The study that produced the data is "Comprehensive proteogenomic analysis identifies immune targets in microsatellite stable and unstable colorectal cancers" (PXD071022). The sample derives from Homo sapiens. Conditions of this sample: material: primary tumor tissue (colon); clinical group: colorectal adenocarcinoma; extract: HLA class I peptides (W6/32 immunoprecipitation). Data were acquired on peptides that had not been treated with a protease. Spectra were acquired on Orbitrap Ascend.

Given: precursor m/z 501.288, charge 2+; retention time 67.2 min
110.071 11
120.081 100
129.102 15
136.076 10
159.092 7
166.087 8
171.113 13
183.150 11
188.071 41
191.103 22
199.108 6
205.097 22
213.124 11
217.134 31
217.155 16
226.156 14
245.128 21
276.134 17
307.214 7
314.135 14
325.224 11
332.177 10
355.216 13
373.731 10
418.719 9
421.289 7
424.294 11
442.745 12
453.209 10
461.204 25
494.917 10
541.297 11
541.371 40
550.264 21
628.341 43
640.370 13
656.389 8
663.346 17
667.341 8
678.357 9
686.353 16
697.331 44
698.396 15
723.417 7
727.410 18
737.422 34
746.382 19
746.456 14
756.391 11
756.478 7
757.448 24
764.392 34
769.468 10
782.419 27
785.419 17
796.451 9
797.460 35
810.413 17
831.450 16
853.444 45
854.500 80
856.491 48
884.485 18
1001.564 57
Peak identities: 217.155 [y2 +VV]; 541.371 [y5 +PKV]; 656.389 [y6 +D]; 757.448 [y7 +T]; 854.500 [y8 +P]; 245.128 [b2 +FP]; 461.204 [b4 +TD]; 686.353 [b6 +PK]; 785.419 [b7 +V]; 884.485 [b8 +V]; 442.745 [b8++]; 217.134 [a2]; 856.491 [a8]; 1001.564 [precursor]; 314.135 [internal PTD]; 325.224 [internal PKV]; 424.294 [internal PKVV]; 120.081 [imm(F)]
Proposed peptide: FPTDPKVVV
ID confidence: high, 99%
Competing matches: none in contention
Mods: none | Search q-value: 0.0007 | Protein match: Beta/gamma crystallin domain-containing protein 1 (CRYBG1, Q9Y4K1) | Neutral mass: 1000.561 Da